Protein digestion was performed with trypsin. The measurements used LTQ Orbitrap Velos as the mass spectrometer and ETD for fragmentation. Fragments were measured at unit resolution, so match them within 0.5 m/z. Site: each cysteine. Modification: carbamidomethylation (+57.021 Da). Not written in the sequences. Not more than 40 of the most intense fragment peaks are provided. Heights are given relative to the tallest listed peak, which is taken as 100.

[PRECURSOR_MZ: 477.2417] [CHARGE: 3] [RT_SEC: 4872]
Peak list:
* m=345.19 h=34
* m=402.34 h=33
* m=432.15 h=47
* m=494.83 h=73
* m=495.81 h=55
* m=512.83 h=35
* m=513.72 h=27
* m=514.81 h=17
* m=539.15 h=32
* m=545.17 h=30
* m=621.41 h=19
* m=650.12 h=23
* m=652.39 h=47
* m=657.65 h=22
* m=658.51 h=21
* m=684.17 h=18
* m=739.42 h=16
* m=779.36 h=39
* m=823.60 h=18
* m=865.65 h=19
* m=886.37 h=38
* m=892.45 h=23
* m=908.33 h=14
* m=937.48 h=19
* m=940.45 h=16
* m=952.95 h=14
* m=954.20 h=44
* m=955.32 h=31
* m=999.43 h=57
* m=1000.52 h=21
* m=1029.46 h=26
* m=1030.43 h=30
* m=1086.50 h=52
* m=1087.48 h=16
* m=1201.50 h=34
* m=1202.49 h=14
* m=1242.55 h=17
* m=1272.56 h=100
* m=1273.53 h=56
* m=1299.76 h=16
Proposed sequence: DGLVHISM[Oxidation]LSDAR
How sure: 0.99
Theoretical neutral mass: 1428.7031 Da
Intensity explained: 51%
Backbone bonds with an ion: 11 of 12
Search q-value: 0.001
Order taken from the database: L3-V4
Fragment annotation:
  345.19 z3
  402.34 c4
  432.15 z4
  539.15 c5
  545.17 z5
  621.41 z11++
  650.12 z12++
  652.39 c6
  739.42 c7
  779.36 z7
  886.37 c8
  892.45 z8
  999.43 c9
  1029.46 z9
  1086.50 c10
  1201.50 c11
  1272.56 c12